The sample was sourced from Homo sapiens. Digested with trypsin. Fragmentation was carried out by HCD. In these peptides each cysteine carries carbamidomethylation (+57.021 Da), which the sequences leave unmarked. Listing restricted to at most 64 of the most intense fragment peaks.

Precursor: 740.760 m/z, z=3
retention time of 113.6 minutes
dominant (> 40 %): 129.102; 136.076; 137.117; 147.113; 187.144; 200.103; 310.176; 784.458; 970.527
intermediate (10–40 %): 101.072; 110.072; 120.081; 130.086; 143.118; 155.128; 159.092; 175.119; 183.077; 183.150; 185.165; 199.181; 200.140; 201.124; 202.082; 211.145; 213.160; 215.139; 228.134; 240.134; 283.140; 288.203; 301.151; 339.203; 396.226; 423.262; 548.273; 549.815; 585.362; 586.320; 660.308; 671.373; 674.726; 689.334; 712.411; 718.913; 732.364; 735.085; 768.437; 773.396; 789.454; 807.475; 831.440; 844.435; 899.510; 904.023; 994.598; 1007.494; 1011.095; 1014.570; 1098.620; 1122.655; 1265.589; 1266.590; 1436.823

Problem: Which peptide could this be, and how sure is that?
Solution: AQTLKELPLQKGDIVYIYK (99%)

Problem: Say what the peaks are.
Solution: 101.072 immonium Q; 129.102 y1-18; 130.086 y1-17; 136.076 immonium Y; 147.113 y1; 183.077 b2-17; 183.150 int. LP-28; 185.165 int. IV-28; 187.144 int. TL-28; 200.103 b2; 211.145 int. LP; 213.160 int. IV; 215.139 int. TL; 283.140 b3-18; 301.151 b3; 310.176 y2; 339.203 int. PLQ; 396.226 b4-18; 423.262 y3; 549.815 y9^2; 586.320 y4; 671.373 b6; 718.913 y12^2; 735.085 precursor-17^3; 768.437 b14^2; 784.458 b7; 899.510 b16^2; 904.023 y15^2; 970.527 y8; 994.598 b9; 1011.095 y17^2; 1098.620 y9; 1122.655 b10; 1436.823 y12

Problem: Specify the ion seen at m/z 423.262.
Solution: It is y3 at m/z 423.262: the last 3 residues (IYK), charge 1+.